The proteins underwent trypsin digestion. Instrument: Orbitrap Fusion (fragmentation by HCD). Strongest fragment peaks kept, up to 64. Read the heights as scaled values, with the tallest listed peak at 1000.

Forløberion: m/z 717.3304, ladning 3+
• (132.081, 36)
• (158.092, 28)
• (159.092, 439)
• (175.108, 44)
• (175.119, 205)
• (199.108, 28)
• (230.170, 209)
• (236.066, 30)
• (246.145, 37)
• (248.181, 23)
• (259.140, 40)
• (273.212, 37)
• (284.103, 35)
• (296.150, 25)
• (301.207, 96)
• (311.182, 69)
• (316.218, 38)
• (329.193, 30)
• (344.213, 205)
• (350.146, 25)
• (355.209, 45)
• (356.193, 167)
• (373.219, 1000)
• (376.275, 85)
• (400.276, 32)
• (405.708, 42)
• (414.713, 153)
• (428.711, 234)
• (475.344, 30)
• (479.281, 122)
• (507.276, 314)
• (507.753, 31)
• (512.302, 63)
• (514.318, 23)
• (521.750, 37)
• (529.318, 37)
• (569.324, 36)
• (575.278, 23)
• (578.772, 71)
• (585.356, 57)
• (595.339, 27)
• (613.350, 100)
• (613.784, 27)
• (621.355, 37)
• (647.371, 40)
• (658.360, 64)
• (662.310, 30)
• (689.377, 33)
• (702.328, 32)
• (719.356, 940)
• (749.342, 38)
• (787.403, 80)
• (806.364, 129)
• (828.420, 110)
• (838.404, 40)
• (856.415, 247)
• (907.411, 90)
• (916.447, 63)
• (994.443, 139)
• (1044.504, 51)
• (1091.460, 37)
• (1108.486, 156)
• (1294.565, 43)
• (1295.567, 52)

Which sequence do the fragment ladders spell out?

For precursor m/z 717.3304 and charge 3+: neutral mass 2148.969 Da.

The y series is read from the C-terminus and starts from water plus a proton (19.018):
y1 175.119: +156.101 = R
y3 373.219: +198.100 = a mass that would fit P + T
y5 575.278: +202.059 = a mass that would fit A + M, or C + V, or D + S
y6 662.310: +87.032 = S
y7 749.342: +87.032 = S
y8 806.364: +57.022 = G
y9 907.411: +101.047 = T
y10 994.443: +87.032 = S
y11 1108.486: +114.043 = N
y12 1294.565: +186.079 = W
From the end of the y ladder to the whole peptide (MH+): 855.41 = a gap of unknown composition

b series, read from the N-terminus, starting from a proton (1.007):
b1 344.213: +343.206 = N with the terminal +229.16
b2 507.276: +163.063 = Y
b4 719.356: +212.080 = a mass that would fit D + P
b5 856.415: +137.059 = H

Combined: [TMT6plex]-NY[gap 212.080]HWNSTGSS[gap 202.059][gap 198.100]R. These steps give only the mass of each gap.

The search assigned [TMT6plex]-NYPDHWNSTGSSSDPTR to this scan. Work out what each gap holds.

PD weighs 212.080, for the gap of 212.080.
SD weighs 202.059, for the gap of 202.059.
PT weighs 198.100, for the gap of 198.100.
Calculated mass 2148.966 Da; observed 2148.969 Da.

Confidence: 99%
Fragment matches: 373.219: y_3, 719.356: b_4, 159.092: Imm-W, 507.276: b_2, 856.415: b_5, 428.711: b_5²⁺, 230.170: whole tag, 344.213: b_1, 175.119: y_1, 356.193: y_3-NH3, 1108.486: y_11, 994.443: y_10, 806.364: y_8, 479.281: a_2, 828.420: a_5, 907.411: y_9, 578.772: b_7²⁺, 1295.567: y_12+i, 355.209: y_3-H2O, 1294.565: y_12, 259.140: y_2-NH3, 838.404: b_5-H2O, 749.342: y_7, 316.218: a_1, 1091.460: y_11-NH3, 521.750: b_6²⁺, 702.328: b_4-NH3, 662.310: y_6, 158.092: y_1-NH3, 199.108: int PT, 350.146: int PDH, 575.278: y_5